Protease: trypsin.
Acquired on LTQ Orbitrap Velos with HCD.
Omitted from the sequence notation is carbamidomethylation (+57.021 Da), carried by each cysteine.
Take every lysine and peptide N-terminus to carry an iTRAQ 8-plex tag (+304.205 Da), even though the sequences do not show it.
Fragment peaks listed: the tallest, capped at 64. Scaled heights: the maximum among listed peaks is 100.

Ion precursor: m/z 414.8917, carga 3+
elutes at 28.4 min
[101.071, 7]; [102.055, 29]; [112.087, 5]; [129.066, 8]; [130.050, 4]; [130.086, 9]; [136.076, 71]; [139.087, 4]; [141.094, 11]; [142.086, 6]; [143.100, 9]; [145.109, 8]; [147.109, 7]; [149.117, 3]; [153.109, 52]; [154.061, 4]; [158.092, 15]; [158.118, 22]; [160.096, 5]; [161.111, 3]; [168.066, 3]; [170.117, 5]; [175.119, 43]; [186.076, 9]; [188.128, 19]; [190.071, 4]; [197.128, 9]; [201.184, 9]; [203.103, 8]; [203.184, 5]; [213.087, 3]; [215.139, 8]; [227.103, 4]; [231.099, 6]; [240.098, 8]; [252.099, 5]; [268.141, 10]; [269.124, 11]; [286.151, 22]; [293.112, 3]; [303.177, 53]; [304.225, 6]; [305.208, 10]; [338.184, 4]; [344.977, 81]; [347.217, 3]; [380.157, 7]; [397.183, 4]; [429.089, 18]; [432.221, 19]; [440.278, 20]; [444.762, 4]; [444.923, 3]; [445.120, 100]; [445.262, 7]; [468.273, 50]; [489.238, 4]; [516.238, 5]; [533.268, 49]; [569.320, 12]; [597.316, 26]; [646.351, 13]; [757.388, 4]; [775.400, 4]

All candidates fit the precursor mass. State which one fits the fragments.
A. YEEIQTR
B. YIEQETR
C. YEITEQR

C = YEITEQR. Matching the b and y ions to the spectrum gives 5 for A, 5 for B and 8 for C.

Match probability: 99%
Peak annotations: imm. Y = 136.076, y(2) = 303.177, b(1) = 468.273, y(4) = 533.268, y(1) = 175.119, imm. E = 102.055, b(2) = 597.316, y(2)-NH3 = 286.151, a(1) = 440.278, y(3) = 432.221, y(1)-NH3 = 158.092, y(5) = 646.351, a(2) = 569.320, tag ion = 305.208, internal IT-H2O = 197.128, internal IT = 215.139, internal TE-CO = 203.103, imm. Q = 101.071, internal TE = 231.099, imm. R-NH3 = 112.087, y(4)-NH3 = 516.238, y(6)-H2O = 757.388, y(6) = 775.400, internal TE-H2O = 213.087